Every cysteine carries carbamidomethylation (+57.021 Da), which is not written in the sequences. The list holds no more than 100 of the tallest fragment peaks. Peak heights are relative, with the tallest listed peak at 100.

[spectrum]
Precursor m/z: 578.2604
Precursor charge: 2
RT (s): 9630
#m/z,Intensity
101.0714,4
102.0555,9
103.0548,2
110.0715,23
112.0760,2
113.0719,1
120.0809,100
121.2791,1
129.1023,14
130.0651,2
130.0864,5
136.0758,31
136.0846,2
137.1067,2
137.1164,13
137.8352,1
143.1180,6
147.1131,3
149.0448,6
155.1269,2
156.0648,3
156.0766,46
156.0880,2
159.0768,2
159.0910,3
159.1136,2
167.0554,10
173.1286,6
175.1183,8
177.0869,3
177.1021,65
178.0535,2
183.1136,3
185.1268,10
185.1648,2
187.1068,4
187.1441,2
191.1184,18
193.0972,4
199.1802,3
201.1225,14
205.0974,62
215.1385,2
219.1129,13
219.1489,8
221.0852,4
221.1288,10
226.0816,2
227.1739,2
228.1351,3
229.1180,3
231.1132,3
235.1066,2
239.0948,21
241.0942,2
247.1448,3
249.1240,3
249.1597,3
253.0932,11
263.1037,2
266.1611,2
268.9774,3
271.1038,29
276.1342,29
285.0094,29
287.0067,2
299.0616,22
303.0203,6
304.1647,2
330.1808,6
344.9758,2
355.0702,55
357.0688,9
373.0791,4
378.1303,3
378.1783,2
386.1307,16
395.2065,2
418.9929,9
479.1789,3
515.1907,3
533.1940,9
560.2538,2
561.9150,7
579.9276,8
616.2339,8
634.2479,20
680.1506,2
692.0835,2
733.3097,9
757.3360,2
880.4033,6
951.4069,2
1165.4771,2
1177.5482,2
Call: GFAFVTFDDH - 0.99
Modified residues: none
Calculated monoisotopic mass: 1154.5033 Da
Bonds covered: 8 of 9
Neutral mass: 1154.506 Da
Annotated peaks:
imm. H 110.0715
imm. F 120.0809
y1 156.0766
int. VT-CO 173.1286
a2 177.1021
int. VT-H2O 183.1136
int. FA-CO 191.1184
int. VT 201.1225
b2 205.0974
int. FA 219.1129
int. FV-CO 219.1489
int. TF-CO 221.1288
int. TF-H2O 231.1132
int. FD-CO 235.1066
int. FV 247.1448
int. TF 249.1240
y2-H2O 253.0932
int. FD 263.1037
y2 271.1038
b3 276.1342
int. FDD 378.1303
y3 386.1307
int. TFDD 479.1789
y4-H2O 515.1907
y4 533.1940
y5-H2O 616.2339
y5 634.2479
y6 733.3097

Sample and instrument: Organism(s): Homo sapiens. The fragmentation method was HCD.